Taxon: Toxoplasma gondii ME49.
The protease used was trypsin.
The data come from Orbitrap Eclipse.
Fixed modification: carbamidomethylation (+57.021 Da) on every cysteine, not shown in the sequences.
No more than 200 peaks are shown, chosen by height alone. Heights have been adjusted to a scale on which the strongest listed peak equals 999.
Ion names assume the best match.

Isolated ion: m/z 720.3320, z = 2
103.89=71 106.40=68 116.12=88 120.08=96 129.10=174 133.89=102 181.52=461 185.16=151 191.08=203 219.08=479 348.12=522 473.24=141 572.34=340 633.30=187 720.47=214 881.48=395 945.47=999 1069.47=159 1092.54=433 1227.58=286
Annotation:
ion	m/z
immonium F	120.08
y1-H2O	129.10
a2	191.08
b2	219.08
b3	348.12
y8++	473.24
y5	572.34
y8-CH4SO	881.48
y8	945.47
y9	1092.54
Shortlist:
#1 M(+15.99)AEFPM(+15.99)EPQLSK - high, 90%
PTMs: oxidation on M1 and oxidation on M6 | Chemical formula: C62H98N14O21S2 | Calculated mass: 1438.6472 Da | Precursor mass error: +1.5 ppm | Explained intensity: 68% | Bond coverage: 4 of 11 | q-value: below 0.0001 | Source protein: RNA helicase (TGME49_312280, A0A125YKC6) | Location: 968-979 | Neutral mass: 1438.649 Da